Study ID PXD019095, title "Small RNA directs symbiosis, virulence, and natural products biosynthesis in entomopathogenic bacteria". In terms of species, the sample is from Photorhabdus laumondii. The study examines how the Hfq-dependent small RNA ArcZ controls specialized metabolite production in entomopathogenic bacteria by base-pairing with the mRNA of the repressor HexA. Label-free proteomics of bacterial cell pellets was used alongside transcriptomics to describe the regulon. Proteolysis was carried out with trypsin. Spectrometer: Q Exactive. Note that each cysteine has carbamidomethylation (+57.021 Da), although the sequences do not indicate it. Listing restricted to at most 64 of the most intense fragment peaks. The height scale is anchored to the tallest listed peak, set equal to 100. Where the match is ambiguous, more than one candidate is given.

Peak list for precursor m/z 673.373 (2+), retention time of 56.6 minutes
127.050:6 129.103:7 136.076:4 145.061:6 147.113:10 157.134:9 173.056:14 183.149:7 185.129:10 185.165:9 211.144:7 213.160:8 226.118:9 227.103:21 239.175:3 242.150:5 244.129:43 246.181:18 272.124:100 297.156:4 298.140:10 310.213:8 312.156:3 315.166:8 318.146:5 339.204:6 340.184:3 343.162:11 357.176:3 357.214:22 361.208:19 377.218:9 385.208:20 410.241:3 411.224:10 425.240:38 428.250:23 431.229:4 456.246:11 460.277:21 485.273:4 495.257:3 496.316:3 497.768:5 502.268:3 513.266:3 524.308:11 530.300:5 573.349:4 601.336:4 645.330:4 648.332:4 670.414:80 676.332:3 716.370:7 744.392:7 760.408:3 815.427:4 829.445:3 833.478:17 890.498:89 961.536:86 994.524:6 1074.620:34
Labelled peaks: y1 147.11 | y2 246.18 | y3 361.21 | y4 460.28 | y6 670.41 | y7 833.48 | y8 890.50 | y9 961.54 | y10 1074.62 | b2 173.06 | b3 272.12 | b4 385.21 | b5 456.25 | b6 513.27 | b7 676.33 | y1-H2O 129.10 | b6-H2O 495.26 | a2 145.06 | a3 244.13 | a4 357.21 | a5 428.25 | a6 485.27 | a7 648.33 | internal LA-CO 157.13 | internal PI-CO 183.15 | internal LA 185.13 | internal VL-CO 185.17 | internal PI 211.14 | internal VL 213.16 | internal LAG 242.15 | internal PIV 310.21 | internal GYP 318.15 | internal PIVD 425.24 | internal GYPI 431.23 | internal PIVDV 524.31 | imm(Y) 136.08
First choice: N[Deamidated]GVLAGYPIVDVK 98%
Molecular formula: C62H100N14O19
Matched intensity: 82%
Protein match: Elongation factor G (fusA, Q7N9B2)
Stretches of unproven order: N1-G2, P8-I9